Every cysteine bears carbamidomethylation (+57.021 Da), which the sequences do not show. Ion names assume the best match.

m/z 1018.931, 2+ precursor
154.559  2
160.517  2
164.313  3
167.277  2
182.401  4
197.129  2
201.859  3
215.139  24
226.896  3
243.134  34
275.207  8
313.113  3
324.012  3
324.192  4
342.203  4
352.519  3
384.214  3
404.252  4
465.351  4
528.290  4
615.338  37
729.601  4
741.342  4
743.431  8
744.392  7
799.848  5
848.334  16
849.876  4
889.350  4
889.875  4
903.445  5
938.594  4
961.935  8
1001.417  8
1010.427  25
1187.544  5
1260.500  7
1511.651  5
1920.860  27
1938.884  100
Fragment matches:
ion	m/z
y2	275.21
y3	404.25
y8	1001.42
y11	1260.50
y16++	848.33
b2	243.13
b3	342.20
y5-NH3	615.34
y8-H3PO4	903.45
y17-NH3++	889.35
b3-H2O	324.19
a2	215.14
parent-NH3++	1010.43
Leading candidate: ELVSSSSSGSDSDS(ph)EVEKK
Posterior probability: 0.55
Next best: ELVSSSSSGSDS(ph)DSEVEKK (prob. 0.35)
Too few site-determining ions to place the modification firmly.
Organism: Mus musculus

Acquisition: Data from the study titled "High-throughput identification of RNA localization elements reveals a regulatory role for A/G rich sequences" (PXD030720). Organism(s): Mus musculus. Sample details: material: RNA pull-down eluate from differentiated neuronal cell lysate; extract: desthiobiotinylated RNA affinity purification. Digested with trypsin. These spectra were measured on Q Exactive HF. Fragments with a clear isotope pattern were recalculated as singly charged ions.